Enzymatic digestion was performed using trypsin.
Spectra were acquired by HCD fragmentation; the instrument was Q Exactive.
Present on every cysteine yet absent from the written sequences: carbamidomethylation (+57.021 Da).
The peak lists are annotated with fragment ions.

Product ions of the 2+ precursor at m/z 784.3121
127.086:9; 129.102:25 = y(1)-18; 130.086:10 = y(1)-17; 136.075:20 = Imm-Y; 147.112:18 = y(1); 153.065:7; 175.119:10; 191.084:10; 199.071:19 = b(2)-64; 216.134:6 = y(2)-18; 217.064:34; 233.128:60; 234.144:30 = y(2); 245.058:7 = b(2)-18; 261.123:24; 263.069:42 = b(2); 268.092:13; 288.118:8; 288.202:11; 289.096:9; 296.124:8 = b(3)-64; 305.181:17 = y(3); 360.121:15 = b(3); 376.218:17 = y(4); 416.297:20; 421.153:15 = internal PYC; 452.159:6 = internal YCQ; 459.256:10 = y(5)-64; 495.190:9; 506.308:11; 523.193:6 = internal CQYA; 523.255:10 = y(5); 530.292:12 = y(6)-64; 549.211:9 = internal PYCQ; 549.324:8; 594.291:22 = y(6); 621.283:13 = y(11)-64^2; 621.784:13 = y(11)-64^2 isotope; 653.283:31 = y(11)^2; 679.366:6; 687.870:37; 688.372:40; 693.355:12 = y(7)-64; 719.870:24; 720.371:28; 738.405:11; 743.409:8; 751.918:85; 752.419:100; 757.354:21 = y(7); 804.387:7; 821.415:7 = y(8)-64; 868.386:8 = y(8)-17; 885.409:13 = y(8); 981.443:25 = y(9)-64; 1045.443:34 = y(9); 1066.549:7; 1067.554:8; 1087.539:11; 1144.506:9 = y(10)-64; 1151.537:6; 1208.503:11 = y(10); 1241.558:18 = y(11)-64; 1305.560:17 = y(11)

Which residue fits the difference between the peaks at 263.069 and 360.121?
Gap 97.052: proline (P), residue mass 97.053.

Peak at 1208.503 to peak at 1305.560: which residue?
The spacing comes out at 97.057. That corresponds to proline (P), residue mass 97.053.

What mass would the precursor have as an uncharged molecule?
Computed: 1566.610 Da. Method: (m/z − 1.00728) × 2.

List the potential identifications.
M[+15.9949]DPYCQYAM[+15.9949]AASK
Confidence: 99%

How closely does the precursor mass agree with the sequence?
We calculate m/z 784.3149, so the error is -3.6 ppm.

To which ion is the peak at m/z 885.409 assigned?
The peak at m/z 885.409 belongs to y(8), i.e. the last 8 residues (QYAMAASK), charge 1+.

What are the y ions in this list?
y1, y2, y3, y4, y5, y6, y7, y8, y9, y10 and y11.

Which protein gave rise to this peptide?
3-oxoacyl-[acyl-carrier-protein] synthase 2 (Cthe_0932, A3DDY7, Acetivibrio thermocellus), residues 70 to 82.